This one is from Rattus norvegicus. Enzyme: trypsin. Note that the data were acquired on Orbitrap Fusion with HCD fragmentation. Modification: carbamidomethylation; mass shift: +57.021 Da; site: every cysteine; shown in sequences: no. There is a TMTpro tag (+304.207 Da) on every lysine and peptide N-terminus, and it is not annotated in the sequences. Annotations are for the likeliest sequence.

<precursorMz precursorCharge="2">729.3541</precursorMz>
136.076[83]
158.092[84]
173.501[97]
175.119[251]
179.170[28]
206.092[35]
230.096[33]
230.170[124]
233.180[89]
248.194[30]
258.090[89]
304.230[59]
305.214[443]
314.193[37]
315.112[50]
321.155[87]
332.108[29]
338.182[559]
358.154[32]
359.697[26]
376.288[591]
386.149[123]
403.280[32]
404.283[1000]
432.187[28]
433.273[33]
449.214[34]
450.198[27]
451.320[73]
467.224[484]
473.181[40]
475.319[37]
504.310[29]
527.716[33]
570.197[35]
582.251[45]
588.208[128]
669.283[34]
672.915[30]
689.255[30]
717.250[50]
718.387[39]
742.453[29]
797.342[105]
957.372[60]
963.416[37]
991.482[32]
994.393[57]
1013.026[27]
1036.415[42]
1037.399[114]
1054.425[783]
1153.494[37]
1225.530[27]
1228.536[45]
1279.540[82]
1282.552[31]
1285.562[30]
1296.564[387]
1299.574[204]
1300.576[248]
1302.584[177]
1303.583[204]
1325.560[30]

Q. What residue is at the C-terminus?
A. It is arginine (R).

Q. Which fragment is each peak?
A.
  175.119 y1
  338.182 y2
  467.224 y3
  582.251 y4
  669.283 y5
  797.342 y7
  957.372 y8
  1054.425 y9
  527.716 y9²⁺
  404.283 b1
  718.387 b4
  991.482 b7
  158.092 y1-NH3
  321.155 y2-NH3
  449.214 y3-H2O
  450.198 y3-NH3
  1036.415 y9-H2O
  1037.399 y9-NH3
  376.288 a1
  230.096 internal PC-CO
  258.090 internal PC
  315.112 internal PCG
  332.108 internal SDE
  386.149 internal PCGA
  473.181 internal PCGAS
  588.208 internal PCGASD
  136.076 imm(Y)
  305.214 cleaved tag

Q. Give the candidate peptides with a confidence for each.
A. VPCGASDEYR
Match confidence: firm, 99%

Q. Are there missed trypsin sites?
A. Missed cleavages: none.

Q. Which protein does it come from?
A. AP-3 complex subunit beta (Ap3b2, A0ABK0LE23), residues 1067 to 1076; the same sequence is also encoded elsewhere (other genes: 1).